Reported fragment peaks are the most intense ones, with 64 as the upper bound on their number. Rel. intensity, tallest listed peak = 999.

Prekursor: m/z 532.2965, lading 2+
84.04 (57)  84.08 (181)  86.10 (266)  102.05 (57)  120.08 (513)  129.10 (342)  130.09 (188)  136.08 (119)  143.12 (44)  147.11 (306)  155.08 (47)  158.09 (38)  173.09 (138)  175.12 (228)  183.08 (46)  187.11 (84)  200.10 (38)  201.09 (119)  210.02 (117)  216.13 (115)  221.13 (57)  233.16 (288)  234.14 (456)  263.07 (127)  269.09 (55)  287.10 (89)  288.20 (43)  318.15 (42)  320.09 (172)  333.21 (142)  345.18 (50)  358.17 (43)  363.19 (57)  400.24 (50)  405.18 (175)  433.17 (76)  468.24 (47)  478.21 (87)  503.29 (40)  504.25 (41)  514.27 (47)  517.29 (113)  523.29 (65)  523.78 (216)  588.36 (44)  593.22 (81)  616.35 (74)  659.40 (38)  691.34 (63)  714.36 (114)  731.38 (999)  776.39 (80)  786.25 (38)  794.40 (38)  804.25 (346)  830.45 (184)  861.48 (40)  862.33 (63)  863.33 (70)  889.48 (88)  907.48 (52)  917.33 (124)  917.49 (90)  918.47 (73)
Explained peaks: 147.11 (y1) | 234.14 (y2) | 333.21 (y3) | 907.48 (y8) | 517.29 (b4) | 616.35 (b5) | 731.38 (b6) | 830.45 (b7) | 917.49 (b8) | 129.10 (y1-H2O) | 130.09 (y1-NH3) | 216.13 (y2-H2O) | 889.48 (y8-H2O) | 714.36 (b6-NH3) | 588.36 (a5) | 523.29 (parent-H2O 2+) | 523.78 (parent-NH3 2+) | 187.11 (int. VS) | 84.08 (K-NH3 immonium) | 120.08 (F immonium)
Likeliest peptide: RVNFVDVSK, 0.99
Chemical formula: C47H78N14O14
Bonds covered: 6 of 8

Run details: Biological source: Methanococcus maripaludis. Strep-tagged bait proteins purified on Strep-Tactin resin; bait-containing fractions combined and processed (some as gel bands); LC-MS/MS on Orbitrap Fusion Lumos. Sample conditions: material: Strep-Tactin affinity-purified protein complexes. Proteolysis was carried out with trypsin. Measured on Orbitrap Fusion Lumos.